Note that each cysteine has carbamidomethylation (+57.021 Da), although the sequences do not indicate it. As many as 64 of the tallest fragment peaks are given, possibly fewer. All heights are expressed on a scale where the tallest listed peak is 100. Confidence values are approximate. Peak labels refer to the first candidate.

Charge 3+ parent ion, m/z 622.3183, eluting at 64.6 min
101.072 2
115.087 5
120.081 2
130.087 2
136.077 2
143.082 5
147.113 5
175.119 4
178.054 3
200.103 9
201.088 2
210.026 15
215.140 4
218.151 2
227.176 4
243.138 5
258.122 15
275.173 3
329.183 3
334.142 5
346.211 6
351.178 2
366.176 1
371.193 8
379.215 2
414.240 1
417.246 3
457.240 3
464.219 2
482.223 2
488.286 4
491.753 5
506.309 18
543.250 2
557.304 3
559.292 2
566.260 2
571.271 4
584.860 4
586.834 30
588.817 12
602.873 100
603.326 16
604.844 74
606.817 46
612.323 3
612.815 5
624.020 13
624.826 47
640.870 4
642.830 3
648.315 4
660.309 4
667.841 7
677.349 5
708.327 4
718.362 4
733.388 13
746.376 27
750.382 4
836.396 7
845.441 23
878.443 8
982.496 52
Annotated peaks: 147.113 = y1, 275.173 = y2, 346.211 = y3, 417.246 = y4, 488.286 = y5, 746.376 = y7, 845.441 = y8, 982.496 = y9, 491.753 = y9++, 612.323 = y11++, 733.388 = y13++, 143.082 = b2, 200.103 = b3, 130.087 = y1-NH3, 329.183 = y3-NH3, 603.326 = y11-H2O++, 667.841 = y12-H2O++, 115.087 = a2, 366.176 = internal HVE, 371.193 = internal LEQ, 101.072 = imm Q
Suggested sequence: AAGAELEQLHVEEAAAQK (99%)
Elemental formula: C79H129N23O29
Calculated monoisotopic mass: 1863.9327 Da
Precursor error: +0.2 ppm
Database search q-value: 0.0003
Source protein: SAM domain-containing protein (CHLRE_10g419950v5, A0A2K3D937)
Species: Chlamydomonas reinhardtii

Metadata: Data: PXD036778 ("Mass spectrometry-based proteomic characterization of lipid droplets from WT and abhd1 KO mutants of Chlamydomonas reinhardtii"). The sample under study is from Chlamydomonas reinhardtii. Sample conditions: material: isolated lipid droplets; treatment: nitrogen starvation; genotype: wild type. Proteolytic enzyme: trypsin. The instrument in this experiment was Q Exactive HF.